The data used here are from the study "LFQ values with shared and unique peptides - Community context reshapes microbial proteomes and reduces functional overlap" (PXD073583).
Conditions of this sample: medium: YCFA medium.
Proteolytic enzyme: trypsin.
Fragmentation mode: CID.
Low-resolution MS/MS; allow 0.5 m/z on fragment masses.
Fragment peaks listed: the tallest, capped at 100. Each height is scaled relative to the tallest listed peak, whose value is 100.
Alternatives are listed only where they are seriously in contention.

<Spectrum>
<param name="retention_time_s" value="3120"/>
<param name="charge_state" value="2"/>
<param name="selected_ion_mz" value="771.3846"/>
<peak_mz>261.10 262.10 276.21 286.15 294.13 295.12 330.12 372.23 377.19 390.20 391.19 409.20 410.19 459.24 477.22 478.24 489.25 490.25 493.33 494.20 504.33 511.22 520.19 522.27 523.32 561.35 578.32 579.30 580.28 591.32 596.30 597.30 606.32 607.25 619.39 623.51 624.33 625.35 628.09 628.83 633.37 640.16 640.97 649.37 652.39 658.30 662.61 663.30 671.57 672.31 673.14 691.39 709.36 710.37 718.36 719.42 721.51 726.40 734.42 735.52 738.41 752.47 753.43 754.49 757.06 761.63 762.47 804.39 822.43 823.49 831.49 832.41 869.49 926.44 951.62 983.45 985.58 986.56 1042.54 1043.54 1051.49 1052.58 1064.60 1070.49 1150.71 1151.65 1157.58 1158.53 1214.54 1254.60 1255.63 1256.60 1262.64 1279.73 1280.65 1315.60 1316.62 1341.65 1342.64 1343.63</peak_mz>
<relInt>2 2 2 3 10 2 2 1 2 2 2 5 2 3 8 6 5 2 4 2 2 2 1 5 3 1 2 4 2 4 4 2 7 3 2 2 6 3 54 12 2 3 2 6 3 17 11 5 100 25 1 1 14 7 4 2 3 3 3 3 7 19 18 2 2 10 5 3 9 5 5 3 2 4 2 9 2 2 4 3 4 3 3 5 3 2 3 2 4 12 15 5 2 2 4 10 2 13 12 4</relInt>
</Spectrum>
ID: IITGSSGGMFLTDSR (0.90)
Modifications: none
Monoisotopic mass: 1540.7555 Da
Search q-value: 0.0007
Protein's organism: Butyrivibrio fibrisolvens
Measured neutral mass: 1540.755 Da
What each peak is: 262.10 [y2]; 591.32 [y5]; 738.41 [y6]; 926.44 [y8]; 983.45 [y9]; 1070.49 [y10]; 1157.58 [y11]; 1214.54 [y12]; 1315.60 [y13]; 658.30 [y13(2+)]; 804.39 [b9]; 951.62 [b10]; 1064.60 [b11]; 1280.65 [b13]; 1158.53 [y11 iso1]; 1316.62 [y13 iso1]